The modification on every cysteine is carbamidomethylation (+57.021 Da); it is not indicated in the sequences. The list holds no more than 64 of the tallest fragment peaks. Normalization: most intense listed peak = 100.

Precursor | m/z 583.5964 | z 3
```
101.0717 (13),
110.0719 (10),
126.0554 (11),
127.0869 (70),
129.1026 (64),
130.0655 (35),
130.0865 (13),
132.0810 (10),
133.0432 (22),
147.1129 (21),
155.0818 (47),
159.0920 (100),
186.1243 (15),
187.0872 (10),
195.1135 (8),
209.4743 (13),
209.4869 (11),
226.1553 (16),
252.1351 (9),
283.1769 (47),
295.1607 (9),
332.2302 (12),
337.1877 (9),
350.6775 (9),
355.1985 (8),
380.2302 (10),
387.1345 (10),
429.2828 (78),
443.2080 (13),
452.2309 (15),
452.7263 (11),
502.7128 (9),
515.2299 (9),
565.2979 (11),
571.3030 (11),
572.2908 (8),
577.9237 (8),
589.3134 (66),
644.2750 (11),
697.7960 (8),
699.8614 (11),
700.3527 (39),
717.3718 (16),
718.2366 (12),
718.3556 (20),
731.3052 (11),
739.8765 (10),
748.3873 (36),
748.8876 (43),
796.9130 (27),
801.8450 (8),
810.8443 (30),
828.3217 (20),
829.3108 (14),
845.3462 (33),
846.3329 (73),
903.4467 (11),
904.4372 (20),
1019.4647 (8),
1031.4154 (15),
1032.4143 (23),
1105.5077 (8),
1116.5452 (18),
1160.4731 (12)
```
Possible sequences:
#1 KPECQ(+0.98)SDWQCPGKK (99%)
Modifications: deamidation on Q5; Monoisotopic mass: 1747.7658 Da; Mass error: +0.9 ppm; Precursor neutral mass: 1747.767 Da
Marked peaks: 101.0717 is imm(Q), 127.0869 is internal PG-28, 129.1026 is y1-18, 130.0865 is y1-17, 133.0432 is imm(C(cam)), 147.1129 is y1, 155.0818 is internal PG, 159.0920 is imm(W), 186.1243 is internal GK, 226.1553 is b2, 283.1769 is internal PGK, 295.1607 is y5(2+), 332.2302 is y3, 337.1877 is b3-18, 350.6775 is y6-17(2+), 355.1985 is b3, 387.1345 is internal PEC, 429.2828 is y4, 443.2080 is internal CPGK, 452.2309 is y7(2+), 515.2299 is b4, 572.2908 is y5-17, 577.9237 is parent-17(3+), 589.3134 is y5, 644.2750 is b5, 697.7960 is y11(2+), 700.3527 is y6-17, 717.3718 is y6, 718.2366 is internal PECQ(+0.98)SD, 731.3052 is b6, 801.8450 is b13(2+), 810.8443 is y13(2+), 828.3217 is b7-18, 829.3108 is b7-17, 846.3329 is b7, 903.4467 is y7, 1032.4143 is b8, 1105.5077 is y9, 1160.4731 is b9

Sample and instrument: The biological material was derived from Homo sapiens. The study compares the metaproteome (human and bacterial proteins) of chewing-stimulated saliva from patients with periodontitis, patients with dental caries and orally healthy individuals, with 10 subjects per group. Each saliva sample was analysed once by shotgun proteomics. Sample conditions: material: stimulated saliva; extract: LysC and trypsin digest; method: nano-LC C18 reversed phase, Q Exactive HF, top12 DDA HCD. Digest: trypsin. Note that fragmentation was by HCD.